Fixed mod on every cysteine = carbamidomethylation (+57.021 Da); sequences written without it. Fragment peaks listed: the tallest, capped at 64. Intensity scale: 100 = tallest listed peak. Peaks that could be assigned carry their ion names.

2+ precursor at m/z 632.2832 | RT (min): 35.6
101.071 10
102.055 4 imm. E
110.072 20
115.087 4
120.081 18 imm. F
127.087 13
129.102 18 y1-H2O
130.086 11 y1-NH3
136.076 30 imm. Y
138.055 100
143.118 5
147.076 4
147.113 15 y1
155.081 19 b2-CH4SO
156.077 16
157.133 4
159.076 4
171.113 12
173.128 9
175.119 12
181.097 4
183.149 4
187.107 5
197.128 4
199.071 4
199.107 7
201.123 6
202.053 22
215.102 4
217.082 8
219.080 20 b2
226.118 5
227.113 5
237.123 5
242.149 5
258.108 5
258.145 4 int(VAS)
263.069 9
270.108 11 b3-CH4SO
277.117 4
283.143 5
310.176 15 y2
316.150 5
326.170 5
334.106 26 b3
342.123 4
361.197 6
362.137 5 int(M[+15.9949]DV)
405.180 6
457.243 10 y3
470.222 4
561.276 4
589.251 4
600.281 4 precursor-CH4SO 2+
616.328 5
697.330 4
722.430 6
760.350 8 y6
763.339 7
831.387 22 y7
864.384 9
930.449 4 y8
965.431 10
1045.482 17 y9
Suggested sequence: AM[+15.9949]DVASSEFYK
Match probability: 99%
PTMs: oxidation on M2
Theoretical neutral mass: 1262.5489 Da
Matched intensity: 40%
Protein: Enolase (eno, Q31QJ8)
Taxon: Synechococcus elongatus
Observed mass: 1262.552 Da
Specificity: one end was not made by the enzyme
Residues the ladder does not order: A1-M2, S6-E8

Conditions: The specimen is from Synechococcus elongatus PCC 7942 = FACHB-805. Conditions of this sample: strain: PCC 7942; material: isolated thylakoid membranes; genotype: wild type; medium: BG11; treatment: growth light (40 µmol photons m-2 s-1); time: 14 days. Protein cleavage by trypsin. The experiment used Q Exactive as its mass spectrometer.